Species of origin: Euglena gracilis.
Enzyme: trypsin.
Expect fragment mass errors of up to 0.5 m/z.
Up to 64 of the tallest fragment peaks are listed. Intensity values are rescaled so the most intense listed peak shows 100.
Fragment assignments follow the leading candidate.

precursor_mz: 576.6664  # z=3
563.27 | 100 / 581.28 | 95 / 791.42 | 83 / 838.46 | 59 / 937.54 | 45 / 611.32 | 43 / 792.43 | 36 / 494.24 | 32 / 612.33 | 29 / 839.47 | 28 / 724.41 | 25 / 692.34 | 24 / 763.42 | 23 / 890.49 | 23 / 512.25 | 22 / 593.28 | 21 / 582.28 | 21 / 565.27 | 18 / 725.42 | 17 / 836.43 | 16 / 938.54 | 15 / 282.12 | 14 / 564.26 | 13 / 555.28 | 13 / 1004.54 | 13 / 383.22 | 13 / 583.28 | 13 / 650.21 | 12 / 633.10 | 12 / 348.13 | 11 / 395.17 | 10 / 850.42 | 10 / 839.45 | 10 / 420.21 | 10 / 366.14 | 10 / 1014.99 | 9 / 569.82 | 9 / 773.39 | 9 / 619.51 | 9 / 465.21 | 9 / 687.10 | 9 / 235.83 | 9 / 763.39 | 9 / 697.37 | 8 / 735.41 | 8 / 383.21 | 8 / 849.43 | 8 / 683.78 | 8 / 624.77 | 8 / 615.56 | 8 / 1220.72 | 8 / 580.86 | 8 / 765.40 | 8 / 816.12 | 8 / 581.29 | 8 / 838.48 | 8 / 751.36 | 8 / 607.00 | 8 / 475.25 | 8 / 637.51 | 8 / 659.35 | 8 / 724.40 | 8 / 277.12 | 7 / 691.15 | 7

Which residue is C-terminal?
Lysine, written K.

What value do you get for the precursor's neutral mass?
The calculation (m/z − 1.00728) × 3 returns 1726.977 Da.

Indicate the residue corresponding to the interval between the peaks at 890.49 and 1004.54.
The separation is 114.05, consistent with asparagine (N) at residue mass 114.04.

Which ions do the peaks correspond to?
b6-H2O 563.27
b6 581.28
b8 or b15^2 791.42
y7 838.46
y8 937.54
y5 611.32
b5 494.24
y6 724.41
b9 890.49
y4 512.25
y5-H2O 593.28
y10-H2O^2 565.27
y8 iso1 938.54
b6-H2O iso1 564.26
b10 1004.54
y3 383.22
b4 395.17
y3-NH3 366.14
b8-H2O 773.39

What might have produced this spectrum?
- HVTGVSPLVNLVEHVK (near certain)

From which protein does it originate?
Chloroplast light-harvesting complex I protein (Lhca5, A8HPC6), residues 338 to 353; the same sequence is also encoded elsewhere (other genes: 1).

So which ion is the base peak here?
Peak at m/z 563.27, assigned b6-H2O: the first 6 residues (HVTGVS), charge 1+ after loss of water.

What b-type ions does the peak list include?
b4, b5, b6, b9 and b10.

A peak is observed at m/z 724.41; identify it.
What appears at m/z 724.41 is y6, namely the last 6 residues (LVEHVK), charge 1+.